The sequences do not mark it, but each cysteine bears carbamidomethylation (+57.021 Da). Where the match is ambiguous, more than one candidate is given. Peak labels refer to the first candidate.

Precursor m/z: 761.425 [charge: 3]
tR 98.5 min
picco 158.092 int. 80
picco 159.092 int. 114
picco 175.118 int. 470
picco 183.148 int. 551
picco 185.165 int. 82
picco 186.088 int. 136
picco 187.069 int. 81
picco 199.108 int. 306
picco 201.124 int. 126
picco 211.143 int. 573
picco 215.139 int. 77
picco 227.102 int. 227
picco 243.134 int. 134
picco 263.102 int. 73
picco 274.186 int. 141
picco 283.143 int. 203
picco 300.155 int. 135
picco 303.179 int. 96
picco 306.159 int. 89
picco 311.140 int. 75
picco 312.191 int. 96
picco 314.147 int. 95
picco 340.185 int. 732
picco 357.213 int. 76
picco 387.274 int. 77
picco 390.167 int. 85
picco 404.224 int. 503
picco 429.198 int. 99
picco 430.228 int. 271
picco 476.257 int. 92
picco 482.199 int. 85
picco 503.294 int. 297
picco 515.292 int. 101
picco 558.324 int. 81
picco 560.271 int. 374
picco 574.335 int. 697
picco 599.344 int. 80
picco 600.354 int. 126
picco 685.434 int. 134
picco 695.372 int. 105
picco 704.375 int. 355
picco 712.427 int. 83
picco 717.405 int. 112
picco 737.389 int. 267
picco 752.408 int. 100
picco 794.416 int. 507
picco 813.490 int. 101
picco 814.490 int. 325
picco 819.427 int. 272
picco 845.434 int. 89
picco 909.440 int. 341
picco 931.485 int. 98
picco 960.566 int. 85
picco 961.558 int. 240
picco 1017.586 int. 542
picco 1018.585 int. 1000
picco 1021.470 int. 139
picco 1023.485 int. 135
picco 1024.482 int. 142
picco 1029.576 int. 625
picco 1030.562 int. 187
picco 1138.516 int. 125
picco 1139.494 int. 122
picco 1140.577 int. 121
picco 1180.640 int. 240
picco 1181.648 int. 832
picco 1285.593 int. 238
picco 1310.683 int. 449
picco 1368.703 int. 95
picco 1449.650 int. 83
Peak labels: 1029.576 is y9+, 819.427 is y7+, 430.228 is y4+, 300.155 is b3+, 515.292 is y9++, 429.198 is b4+, 558.324 is y5+, 187.069 is b2+
Matches: {"ADIELLEIKDIPIFNKPADK": "highly likely, 90%"}
Molecular formula: C105H172N24O32 | Explained intensity: 10% | Cleavages seen: 7 of 19 | Source protein: NAD(P)H-dependent oxidoreductase (IGS65_002800, A0AAX1K3X4) | Species: Streptococcus mutans

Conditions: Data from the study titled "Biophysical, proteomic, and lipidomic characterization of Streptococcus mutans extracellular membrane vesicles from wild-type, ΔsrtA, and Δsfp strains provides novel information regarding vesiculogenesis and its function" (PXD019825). The material is from Streptococcus mutans serotype C. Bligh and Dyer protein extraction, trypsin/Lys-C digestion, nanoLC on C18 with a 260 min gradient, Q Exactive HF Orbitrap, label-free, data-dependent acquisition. Sample conditions: material: cytoplasmic membrane; medium: Terleckyj defined medium; genotype: sfp deletion. enzyme=trypsin. What were the spectra measured on? Q Exactive HF.